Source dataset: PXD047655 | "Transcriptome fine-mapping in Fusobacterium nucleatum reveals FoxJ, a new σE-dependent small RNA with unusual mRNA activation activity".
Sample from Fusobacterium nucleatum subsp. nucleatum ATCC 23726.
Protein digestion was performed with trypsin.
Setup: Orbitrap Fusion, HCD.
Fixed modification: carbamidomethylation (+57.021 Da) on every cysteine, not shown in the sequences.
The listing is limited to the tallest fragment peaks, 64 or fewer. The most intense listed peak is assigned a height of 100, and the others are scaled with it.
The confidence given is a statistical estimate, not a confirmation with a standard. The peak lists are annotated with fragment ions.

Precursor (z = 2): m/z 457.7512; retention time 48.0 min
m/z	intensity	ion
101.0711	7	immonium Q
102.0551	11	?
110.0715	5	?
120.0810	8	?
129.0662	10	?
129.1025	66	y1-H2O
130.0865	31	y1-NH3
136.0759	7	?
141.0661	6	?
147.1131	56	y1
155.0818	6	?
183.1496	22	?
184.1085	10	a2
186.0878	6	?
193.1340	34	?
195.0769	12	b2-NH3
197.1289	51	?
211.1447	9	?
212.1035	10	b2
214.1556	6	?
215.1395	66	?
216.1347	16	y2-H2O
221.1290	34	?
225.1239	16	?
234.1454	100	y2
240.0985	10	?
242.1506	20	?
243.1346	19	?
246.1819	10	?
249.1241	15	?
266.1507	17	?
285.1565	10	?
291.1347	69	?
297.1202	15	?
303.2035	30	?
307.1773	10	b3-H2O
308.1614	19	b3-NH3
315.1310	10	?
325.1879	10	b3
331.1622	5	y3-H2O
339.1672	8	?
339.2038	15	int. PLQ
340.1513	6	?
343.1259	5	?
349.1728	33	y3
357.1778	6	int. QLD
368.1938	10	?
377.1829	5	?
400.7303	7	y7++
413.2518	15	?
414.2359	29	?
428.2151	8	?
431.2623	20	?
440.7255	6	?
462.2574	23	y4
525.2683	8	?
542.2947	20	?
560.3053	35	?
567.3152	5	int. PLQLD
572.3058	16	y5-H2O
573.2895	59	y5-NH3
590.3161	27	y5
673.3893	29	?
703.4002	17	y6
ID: NPLQLDSK
ID confidence: low
Also possible: NPLQIDSK - low
Leucine and isoleucine cannot be told apart here.
Likely also present: ELLEQGVK, 2+, precursor 458.26. Ions: b2 243.1346, y2 246.1819, y3 303.2035, y4 431.2623, y5 560.3053, y6 673.3893